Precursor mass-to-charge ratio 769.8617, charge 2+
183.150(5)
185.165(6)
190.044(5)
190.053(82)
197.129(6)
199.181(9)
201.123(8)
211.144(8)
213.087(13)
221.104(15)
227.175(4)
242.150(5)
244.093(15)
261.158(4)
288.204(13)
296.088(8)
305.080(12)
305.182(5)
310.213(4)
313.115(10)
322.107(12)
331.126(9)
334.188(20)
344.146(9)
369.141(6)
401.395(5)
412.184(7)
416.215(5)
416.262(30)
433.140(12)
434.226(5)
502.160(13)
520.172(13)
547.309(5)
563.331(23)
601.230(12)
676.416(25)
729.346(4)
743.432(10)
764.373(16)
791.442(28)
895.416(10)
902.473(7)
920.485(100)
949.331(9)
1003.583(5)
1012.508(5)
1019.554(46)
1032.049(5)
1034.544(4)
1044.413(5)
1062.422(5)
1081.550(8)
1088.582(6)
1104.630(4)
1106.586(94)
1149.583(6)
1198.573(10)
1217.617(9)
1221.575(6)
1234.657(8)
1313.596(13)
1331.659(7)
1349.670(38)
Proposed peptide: (+42.01)-M(+15.99)DQSVEDLFGALR (99%)
Mods: acetylation on the N-terminus and oxidation on M1
Molecular formula: C65H103N17O24S
Precursor mass error: +0.4 ppm
Matched intensity: 69%
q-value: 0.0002
Neutral mass: 1537.709 Da
Residues the ladder does not order: G10-A11, L12-R13
Ions assigned:
- 190.053: b1
- 242.150: int. GAL
- 244.093: int. DQ
- 261.158: int. LF
- 288.204: y2
- 305.080: b2
- 313.115: int. DQS-H2O
- 331.126: int. DQS
- 344.146: int. VED
- 369.141: b3-CH4SO
- 416.262: y4
- 433.140: b3
- 502.160: b4-H2O
- 520.172: b4
- 563.331: y5
- 601.230: b5-H2O
- 676.416: y6
- 791.442: y7
- 902.473: y8-H2O
- 920.485: y8
- 1019.554: y9
- 1088.582: y10-H2O
- 1106.586: y10
- 1217.617: y11-NH3
- 1331.659: y12-H2O
- 1349.670: y12

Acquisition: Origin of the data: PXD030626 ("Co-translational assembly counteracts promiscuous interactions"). Species sampled: Saccharomyces cerevisiae. Digestion: trypsin. Instrument = Orbitrap Fusion Lumos. Multiply charged fragments may be listed at their singly charged m/z, since the data were charge-deconvoluted.